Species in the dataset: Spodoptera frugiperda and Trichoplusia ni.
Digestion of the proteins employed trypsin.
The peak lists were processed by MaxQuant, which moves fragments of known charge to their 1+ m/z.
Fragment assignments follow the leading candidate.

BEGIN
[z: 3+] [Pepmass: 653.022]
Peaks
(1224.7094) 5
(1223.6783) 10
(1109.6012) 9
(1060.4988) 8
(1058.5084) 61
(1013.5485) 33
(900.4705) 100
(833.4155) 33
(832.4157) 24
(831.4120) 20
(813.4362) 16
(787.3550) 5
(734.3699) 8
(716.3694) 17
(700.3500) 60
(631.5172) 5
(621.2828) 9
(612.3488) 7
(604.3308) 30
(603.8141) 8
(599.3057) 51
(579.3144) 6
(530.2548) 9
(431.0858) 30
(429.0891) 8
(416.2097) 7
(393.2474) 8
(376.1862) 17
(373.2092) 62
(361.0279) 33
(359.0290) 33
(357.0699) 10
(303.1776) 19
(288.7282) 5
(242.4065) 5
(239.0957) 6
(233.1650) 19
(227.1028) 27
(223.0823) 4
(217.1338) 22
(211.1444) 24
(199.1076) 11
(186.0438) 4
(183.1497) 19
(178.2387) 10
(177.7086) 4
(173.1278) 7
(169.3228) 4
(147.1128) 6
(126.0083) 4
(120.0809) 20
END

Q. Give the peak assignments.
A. 147.1128 -> y1 +K, 373.2092 -> y3 +PE, 599.3057 -> y5 +PE, 700.3500 -> y6 +T, 813.4362 -> y7 +I, 900.4705 -> y8 +S, 1013.5485 -> y9 +I, 1223.6783 -> y11 +PL, 612.3488 -> y11^2, 376.1862 -> b3 +LFD, 621.2828 -> b6 +ASS, 734.3699 -> b7 +L, 831.4120 -> b8 +P, 1109.6012 -> y10-17, 716.3694 -> b7-18, 233.1650 -> a2, 183.1497 -> int LP-28, 199.1076 -> int TP, 211.1444 -> int LP, 227.1028 -> int PE, 120.0809 -> F immonium

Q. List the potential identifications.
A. LFDASSLPLISITPEPEK - 0.99